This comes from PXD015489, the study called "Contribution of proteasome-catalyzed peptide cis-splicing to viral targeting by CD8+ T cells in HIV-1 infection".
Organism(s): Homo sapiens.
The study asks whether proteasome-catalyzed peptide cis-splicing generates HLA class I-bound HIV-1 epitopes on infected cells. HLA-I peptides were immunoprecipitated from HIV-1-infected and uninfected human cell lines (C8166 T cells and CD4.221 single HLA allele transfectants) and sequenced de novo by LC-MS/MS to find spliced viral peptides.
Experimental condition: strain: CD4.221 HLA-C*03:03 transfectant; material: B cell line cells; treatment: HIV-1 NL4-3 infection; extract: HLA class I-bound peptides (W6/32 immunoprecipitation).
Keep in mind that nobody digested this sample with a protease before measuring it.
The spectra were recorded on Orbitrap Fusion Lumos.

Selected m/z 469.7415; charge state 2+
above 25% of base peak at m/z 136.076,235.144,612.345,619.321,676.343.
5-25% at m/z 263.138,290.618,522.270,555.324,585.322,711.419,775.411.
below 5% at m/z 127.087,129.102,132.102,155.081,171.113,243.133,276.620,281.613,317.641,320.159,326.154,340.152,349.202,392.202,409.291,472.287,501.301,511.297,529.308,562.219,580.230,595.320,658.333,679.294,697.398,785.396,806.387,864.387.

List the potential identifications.
YVGPSLRM[Oxidation] (confidence 98%)

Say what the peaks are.
127.087: int(GP-CO) | 136.076: imm(Y) | 155.081: int(GP) | 235.144: a2+ | 263.138: b2+ | 320.159: b3+ | 522.270: y4+ | 555.324: y5-CH4SO+ | 612.345: y6-CH4SO+ | 619.321: y5+ | 658.333: y6-H2O+ | 676.343: y6+ | 775.411: y7+

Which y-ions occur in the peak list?
y4, y5, y6 and y7.

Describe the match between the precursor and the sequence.
Computed m/z 469.7418, giving -0.7 ppm error.

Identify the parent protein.
Cytoskeleton-associated protein 5 (CKAP5, Q14008), residues 785 to 792.